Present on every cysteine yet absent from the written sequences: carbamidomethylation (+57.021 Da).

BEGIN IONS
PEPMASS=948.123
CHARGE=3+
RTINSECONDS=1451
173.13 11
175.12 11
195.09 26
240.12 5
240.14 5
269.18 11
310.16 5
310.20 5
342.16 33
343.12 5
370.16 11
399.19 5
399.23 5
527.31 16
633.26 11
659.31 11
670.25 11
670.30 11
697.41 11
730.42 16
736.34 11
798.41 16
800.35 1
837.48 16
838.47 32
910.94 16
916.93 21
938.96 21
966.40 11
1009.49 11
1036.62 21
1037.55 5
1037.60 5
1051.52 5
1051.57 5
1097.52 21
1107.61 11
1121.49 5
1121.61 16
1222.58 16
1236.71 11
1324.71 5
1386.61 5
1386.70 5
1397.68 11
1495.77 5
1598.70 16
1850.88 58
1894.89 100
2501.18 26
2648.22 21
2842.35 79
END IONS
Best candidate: GHFGPLNTIAVHPDGTGYASGGEDGFIR, probability 60%
Measured neutral mass: 2841.347 Da
Ions assigned: 342.16 b3; 1051.52 y21-H2O(2+); 1107.61 b11; 1222.58 y24(2+); 1386.61 y14; 1495.77 b15-H2O; 1598.70 y16; 2501.18 y25; 2648.22 y26; 2842.35 precursor

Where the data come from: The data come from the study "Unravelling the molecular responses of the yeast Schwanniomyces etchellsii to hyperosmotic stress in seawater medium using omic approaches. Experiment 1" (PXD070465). Cells lysed, protein cleaned on 1D SDS-PAGE gel, trypsin digestion; nanoLC C18, 45 min gradient, TripleTOF 6600plus in SWATH mode, spectral library from gel slices. Sample conditions: organism: Schwanniomyces etchellsii; strain: CECT 11406; material: yeast cells. The enzyme used for digestion was trypsin. For these measurements the instrument was TripleTOF 6600+.